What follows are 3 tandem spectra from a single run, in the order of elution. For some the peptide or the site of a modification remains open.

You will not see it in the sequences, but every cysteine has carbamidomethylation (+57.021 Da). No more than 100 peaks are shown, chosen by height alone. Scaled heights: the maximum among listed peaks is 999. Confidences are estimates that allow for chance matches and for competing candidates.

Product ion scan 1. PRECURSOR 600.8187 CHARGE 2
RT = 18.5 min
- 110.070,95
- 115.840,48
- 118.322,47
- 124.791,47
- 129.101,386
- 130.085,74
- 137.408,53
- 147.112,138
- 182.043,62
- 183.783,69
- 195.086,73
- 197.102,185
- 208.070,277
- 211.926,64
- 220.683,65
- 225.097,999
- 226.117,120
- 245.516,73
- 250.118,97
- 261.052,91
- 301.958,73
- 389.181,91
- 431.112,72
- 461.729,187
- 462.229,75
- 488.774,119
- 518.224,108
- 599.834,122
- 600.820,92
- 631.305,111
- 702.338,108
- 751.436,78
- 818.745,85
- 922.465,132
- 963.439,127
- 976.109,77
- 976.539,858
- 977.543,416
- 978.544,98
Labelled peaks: 110.070 = immonium H | 129.101 = y(1)-H2O | 130.085 = y(1)-NH3 | 147.112 = y(1) | 197.102 = a(2) | 225.097 = b(2) | 226.117 = internal PQ | 389.181 = internal PQY | 488.774 = y(8)++ | 518.224 = internal PQYE | 600.820 = precursor++ | 631.305 = internal PQYEI | 702.338 = internal PQYEIA | 751.436 = y(6) | 976.539 = y(8) | 977.543 = y(8) isotope | 978.544 = y(8) 2nd isotope
Candidate: SHPQYEIAKK [fair]

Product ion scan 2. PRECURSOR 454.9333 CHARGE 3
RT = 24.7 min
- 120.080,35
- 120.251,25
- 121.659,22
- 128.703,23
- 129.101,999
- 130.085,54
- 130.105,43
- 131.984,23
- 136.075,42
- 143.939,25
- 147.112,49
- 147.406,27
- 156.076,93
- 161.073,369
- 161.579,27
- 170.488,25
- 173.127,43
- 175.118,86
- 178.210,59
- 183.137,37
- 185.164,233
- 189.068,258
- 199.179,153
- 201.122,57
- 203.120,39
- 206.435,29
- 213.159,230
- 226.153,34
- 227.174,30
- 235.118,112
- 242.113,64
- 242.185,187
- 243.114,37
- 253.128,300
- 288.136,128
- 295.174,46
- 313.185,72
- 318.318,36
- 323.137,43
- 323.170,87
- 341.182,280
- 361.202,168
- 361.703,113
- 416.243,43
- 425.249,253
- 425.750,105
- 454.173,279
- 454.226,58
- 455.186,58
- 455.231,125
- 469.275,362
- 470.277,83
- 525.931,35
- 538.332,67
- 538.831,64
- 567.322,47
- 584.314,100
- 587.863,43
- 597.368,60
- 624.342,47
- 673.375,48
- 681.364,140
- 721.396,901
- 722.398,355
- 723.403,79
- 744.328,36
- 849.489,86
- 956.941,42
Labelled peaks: no ion series assigned
Candidate: none found

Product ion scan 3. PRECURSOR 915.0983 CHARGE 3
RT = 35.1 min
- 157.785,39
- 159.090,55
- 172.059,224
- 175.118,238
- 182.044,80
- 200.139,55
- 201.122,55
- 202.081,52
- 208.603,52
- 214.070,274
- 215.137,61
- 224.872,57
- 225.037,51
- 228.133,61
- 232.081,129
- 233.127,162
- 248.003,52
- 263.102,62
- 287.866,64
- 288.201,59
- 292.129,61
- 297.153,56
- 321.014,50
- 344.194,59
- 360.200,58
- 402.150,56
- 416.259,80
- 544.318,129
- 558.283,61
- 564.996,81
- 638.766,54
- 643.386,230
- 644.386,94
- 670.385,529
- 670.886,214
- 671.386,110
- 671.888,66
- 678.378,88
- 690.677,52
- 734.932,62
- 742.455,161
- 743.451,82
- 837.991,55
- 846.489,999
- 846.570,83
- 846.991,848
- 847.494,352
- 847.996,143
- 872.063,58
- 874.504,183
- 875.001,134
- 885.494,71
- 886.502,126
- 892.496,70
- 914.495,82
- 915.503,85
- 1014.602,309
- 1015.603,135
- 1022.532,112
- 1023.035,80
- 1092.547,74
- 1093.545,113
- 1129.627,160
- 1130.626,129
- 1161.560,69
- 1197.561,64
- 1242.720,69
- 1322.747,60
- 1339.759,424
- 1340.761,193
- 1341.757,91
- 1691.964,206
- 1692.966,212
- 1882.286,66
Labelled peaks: no ion series assigned
Candidate: unknown

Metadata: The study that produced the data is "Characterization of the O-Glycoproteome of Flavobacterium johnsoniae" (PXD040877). Source species: Flavobacterium johnsoniae UW101. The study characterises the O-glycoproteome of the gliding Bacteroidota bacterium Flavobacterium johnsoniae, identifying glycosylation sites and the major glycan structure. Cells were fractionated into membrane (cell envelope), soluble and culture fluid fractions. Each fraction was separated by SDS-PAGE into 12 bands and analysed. Conditions of this sample: strain: UW101; material: soluble fraction; extract: SDS-PAGE gel bands, trypsin digest. Proteins were proteolysed with trypsin. Acquisition instrument: Orbitrap Fusion Lumos.